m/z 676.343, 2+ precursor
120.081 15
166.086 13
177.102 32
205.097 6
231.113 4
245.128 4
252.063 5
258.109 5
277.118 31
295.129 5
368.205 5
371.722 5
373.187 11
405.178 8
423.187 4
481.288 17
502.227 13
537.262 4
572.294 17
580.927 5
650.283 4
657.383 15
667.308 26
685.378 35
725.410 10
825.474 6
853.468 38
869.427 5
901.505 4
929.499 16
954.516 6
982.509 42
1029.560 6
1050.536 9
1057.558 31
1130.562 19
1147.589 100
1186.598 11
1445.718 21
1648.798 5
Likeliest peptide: GFPNRIPFQEF, probability 99%
Mods: none
Calculated mass: 1350.6721 Da
Explained intensity: 76%
Precursor neutral mass: 1350.671 Da
Residues whose order the peaks leave open: G1-F2, N4-R5, P7-F8
Interpreted peaks: 120.081 -> F immonium | 166.086 -> y1 | 177.102 -> a2 | 205.097 -> b2 | 245.128 -> internal-FP | 258.109 -> internal-QE | 277.118 -> y2-H2O | 295.129 -> y2 | 368.205 -> internal-PNR | 373.187 -> internal-PFQ | 405.178 -> y3-H2O | 423.187 -> y3 | 481.288 -> internal-PNRI | 502.227 -> internal-PFQE | 572.294 -> b5 | 650.283 -> y5-NH3 | 657.383 -> a6 | 667.308 -> y5 | 685.378 -> b6 | 725.410 -> internal-PNRIPF | 901.505 -> a8 | 929.499 -> b8 | 1029.560 -> a9 | 1050.536 -> y8 | 1057.558 -> b9 | 1130.562 -> y9-NH3 | 1147.589 -> y9 | 1186.598 -> b10

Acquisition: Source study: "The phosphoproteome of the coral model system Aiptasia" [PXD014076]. Species of origin: Exaiptasia diaphana. Sample conditions: material: whole anemones; extract: TiO2 phosphopeptide enrichment after high pH fractionation. Digestion protease: trypsin. Note that fragments of known charge are reported as if singly charged.